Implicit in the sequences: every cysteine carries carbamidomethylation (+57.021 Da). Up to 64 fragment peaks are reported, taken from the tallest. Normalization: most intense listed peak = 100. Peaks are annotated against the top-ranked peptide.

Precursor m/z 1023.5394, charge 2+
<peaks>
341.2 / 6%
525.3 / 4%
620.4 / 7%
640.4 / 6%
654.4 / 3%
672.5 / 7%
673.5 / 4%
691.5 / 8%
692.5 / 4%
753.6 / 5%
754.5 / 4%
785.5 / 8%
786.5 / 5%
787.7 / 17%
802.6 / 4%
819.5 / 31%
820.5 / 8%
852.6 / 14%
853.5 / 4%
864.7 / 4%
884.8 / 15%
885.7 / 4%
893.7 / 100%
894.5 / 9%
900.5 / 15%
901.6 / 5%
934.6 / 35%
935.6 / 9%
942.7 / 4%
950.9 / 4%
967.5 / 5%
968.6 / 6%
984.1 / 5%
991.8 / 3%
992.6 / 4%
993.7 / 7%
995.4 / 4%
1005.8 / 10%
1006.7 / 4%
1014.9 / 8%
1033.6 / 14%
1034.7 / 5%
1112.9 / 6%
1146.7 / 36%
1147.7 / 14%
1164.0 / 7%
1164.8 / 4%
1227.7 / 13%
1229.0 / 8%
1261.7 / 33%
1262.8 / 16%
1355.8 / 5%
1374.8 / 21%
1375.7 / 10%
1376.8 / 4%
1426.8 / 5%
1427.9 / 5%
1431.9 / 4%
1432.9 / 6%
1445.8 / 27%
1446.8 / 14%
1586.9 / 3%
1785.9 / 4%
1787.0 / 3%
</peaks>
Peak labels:
- y_5, 620.4
- y_6, 691.5
- y_7, 819.5
- y_8, 934.6
- y_9, 1033.6
- y_10, 1146.7
- y_11, 1261.7
- y_12, 1374.8
- y_13, 1445.8
- y_14²⁺, 787.7
- y_16, 1785.9
- y_16²⁺, 893.7
- b_6, 672.5
- b_7, 785.5
- b_8, 900.5
- b_11, 1227.7
- b_12, 1355.8
- b_13, 1426.8
- b_14, 1586.9
- b_3-NH3, 341.2
- b_6-H2O, 654.4
- precursor-H2O²⁺, 1014.9
- y_6 M+1, 692.5
- b_7 M+1, 786.5
- y_7 M+1, 820.5
- b_8 M+1, 901.6
- y_8 M+1, 935.6
- y_9 M+1, 1034.7
- y_10 M+1, 1147.7
- y_11 M+1, 1262.8
- y_12 M+1, 1375.7
- y_13 M+1, 1446.8
- y_16 M+1, 1787.0
Best match: FLPDKAIDLVDQACATIR [99%]
Formula: C90H148N24O28S
Monoisotopic mass: 2045.0616 Da
Precursor error: +1.3 ppm
Matched intensity: 74%
Cleavages seen: 12 of 17
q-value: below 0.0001
Observed mass: 2045.064 Da
Order taken from the database: F1-L2, P3-D4, A15-R18

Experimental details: Sample source (organism): Staphylococcus aureus subsp. aureus str. Newman. The peptides result from digestion with trypsin. Fragmentation | CID. The fragment scans are low resolution (about ±0.5 m/z).